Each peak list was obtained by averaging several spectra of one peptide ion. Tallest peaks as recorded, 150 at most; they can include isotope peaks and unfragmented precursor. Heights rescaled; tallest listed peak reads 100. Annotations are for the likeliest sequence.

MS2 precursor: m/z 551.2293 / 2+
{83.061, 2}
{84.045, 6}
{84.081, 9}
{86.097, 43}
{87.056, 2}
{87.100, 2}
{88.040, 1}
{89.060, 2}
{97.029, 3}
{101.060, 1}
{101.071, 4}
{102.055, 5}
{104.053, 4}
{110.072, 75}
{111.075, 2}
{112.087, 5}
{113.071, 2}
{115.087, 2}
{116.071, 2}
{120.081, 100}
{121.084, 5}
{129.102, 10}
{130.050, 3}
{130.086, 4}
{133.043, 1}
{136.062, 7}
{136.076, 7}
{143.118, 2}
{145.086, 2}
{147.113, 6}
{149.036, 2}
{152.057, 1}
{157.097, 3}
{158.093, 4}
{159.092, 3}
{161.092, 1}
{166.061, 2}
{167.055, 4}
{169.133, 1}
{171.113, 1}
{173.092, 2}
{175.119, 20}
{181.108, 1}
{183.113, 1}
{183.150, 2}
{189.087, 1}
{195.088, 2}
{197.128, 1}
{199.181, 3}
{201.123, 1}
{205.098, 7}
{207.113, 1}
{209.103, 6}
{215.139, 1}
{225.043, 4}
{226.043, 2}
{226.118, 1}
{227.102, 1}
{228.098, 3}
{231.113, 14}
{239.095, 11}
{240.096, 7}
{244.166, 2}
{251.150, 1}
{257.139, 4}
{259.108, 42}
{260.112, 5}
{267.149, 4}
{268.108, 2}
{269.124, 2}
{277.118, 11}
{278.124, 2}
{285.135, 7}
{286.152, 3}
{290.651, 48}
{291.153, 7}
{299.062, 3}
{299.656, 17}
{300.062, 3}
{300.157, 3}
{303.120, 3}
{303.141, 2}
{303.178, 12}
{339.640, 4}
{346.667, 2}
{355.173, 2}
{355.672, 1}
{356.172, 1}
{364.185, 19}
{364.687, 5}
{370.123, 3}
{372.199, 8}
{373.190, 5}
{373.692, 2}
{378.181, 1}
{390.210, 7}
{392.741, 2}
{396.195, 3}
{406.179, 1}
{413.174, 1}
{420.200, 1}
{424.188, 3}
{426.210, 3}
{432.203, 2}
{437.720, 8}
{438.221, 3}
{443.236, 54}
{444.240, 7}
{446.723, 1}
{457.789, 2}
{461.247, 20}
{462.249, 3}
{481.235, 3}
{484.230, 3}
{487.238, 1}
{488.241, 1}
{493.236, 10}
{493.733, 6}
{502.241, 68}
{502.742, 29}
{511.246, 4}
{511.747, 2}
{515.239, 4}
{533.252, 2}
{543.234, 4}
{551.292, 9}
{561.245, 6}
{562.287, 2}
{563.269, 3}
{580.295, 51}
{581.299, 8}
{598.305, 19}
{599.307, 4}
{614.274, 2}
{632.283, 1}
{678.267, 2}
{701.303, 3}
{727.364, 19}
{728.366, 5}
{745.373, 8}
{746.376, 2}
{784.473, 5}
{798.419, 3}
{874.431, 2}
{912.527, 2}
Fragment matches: y_1+ = 175.12 | y_2+ = 303.18 | y_5+ = 678.27 | y_5++ = 339.64 | y_6++ = 413.17 | b_1+ = 130.05 | b_2+ = 277.12 | b_3+ = 424.19 | b_4+ = 561.25 | b_5+ = 632.28 | y_1-NH3+ = 158.09 | y_2-NH3+ = 286.15 | y_3-H3PO4+ = 372.20 | y_4-H3PO4+ = 443.24 | y_5-H3PO4+ = 580.30 | y_5-H3PO4++ = 290.65 | y_6-H3PO4+ = 727.36 | y_6-H3PO4++ = 364.19 | y_7-H3PO4+ = 874.43 | y_7-H3PO4++ = 437.72 | b_2-H2O+ = 259.11 | b_3-H2O+ = 406.18 | b_4-H2O+ = 543.23 | b_5-H2O+ = 614.27 | b_6-H3PO4+ = 701.30 | a_1+ = 102.06 | a_3+ = 396.20 | a_4+ = 533.25 | precursor-H3PO4++ = 502.24 | HA-CO internal = 181.11 | HA internal = 209.10 | FH-CO internal = 257.14 | FH internal = 285.14 | FHA internal = 356.17 | FFH internal = 432.20 | Imm-Q-NH3 = 84.05 | Imm-Q = 101.07 | Imm-H = 110.07 | Imm-R-NH3 = 112.09 | Imm-F = 120.08 | Imm-H isotope = 111.08 | Imm-F isotope = 121.08 | b_2-H2O+ isotope = 260.11 | b_2+ isotope = 278.12 | y_5-H3PO4++ isotope = 291.15 | y_6-H3PO4++ isotope = 364.69 | y_7-H3PO4++ isotope = 438.22 | y_4-H3PO4+ isotope = 444.24 | precursor-H3PO4++ isotope = 502.74 | y_5-H3PO4+ isotope = 581.30 | y_6-H3PO4+ isotope = 728.37
Peptide: [+42.0106]-SFFHAS[+79.9663]QR, very high
PTMs: acetylation on the N-terminus and phosphorylation on S6; Elemental formula: C46H65N14O16P; Calculated mass: 1100.4441 Da

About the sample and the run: Sample species: Escherichia coli. The technique used to fragment the peptides was HCD.